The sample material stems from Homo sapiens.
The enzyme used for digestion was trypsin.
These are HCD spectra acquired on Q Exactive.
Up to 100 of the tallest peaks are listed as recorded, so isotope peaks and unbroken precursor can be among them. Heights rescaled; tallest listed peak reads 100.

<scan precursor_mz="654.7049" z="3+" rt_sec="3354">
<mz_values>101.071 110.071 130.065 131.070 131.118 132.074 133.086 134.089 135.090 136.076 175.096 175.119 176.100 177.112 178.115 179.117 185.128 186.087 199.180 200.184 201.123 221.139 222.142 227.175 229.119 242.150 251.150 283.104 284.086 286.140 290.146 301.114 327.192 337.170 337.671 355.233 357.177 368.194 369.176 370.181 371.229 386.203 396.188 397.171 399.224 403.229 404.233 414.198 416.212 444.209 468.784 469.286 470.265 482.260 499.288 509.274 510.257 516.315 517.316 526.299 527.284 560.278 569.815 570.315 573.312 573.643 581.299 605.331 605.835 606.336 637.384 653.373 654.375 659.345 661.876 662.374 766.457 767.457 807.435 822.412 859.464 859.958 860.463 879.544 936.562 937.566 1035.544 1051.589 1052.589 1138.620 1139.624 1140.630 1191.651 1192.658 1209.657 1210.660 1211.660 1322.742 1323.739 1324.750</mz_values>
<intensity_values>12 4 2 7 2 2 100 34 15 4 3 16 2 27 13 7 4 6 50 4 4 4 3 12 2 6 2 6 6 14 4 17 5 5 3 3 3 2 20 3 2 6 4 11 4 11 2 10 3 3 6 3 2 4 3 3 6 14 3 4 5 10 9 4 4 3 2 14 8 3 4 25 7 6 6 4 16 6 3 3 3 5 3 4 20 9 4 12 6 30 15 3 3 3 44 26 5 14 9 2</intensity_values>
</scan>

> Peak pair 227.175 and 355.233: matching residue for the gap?
The distance between the peaks is 128.058, which fits the residue mass of glutamine (Q), 128.059.

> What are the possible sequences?
IIQGDIIASN(deam)GLLHILDR, probability 99%

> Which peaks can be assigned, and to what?
101.071 (Q immonium), 110.071 (H immonium), 175.119 (y1), 185.128 (internal IA), 186.087 (internal QG), 199.180 (a2), 200.184 (a2+i), 201.123 (internal DI-CO), 227.175 (b2), 229.119 (internal DI), 242.150 (internal IQ), 251.150 (internal LH), 286.140 (internal GDI), 290.146 (y2), 301.114 (internal QGD), 327.192 (y5²⁺), 355.233 (b3), 386.203 (y3-NH3), 399.224 (internal GDII), 403.229 (y3), 404.233 (y3+i), 414.198 (internal IQGD), 468.784 (y8²⁺), 469.286 (y8²⁺+i), 499.288 (y4-NH3), 509.274 (b5-H2O), 510.257 (b5-NH3), 516.315 (y4), 517.316 (y4+i), 526.299 (y9²⁺), 527.284 (b5), 569.815 (y10²⁺), 570.315 (y10²⁺+i), 605.331 (y11²⁺), 605.835 (y11²⁺+i), 606.336 (y11²⁺+2i), 661.876 (y12²⁺), 662.374 (y12²⁺+i), 766.457 (y6), 767.457 (y6+i), 859.464 (y16-H2O²⁺), 859.958 (y16-NH3²⁺), 860.463 (y16-NH3²⁺+i), 879.544 (y7), 936.562 (y8), 937.566 (y8+i), 1051.589 (y9), 1052.589 (y9+i), 1138.620 (y10), 1139.624 (y10+i), 1140.630 (y10+2i), 1191.651 (y11-H2O), 1192.658 (y11-H2O+i), 1209.657 (y11), 1210.660 (y11+i), 1211.660 (y11+2i), 1322.742 (y12), 1323.739 (y12+i), 1324.750 (y12+2i)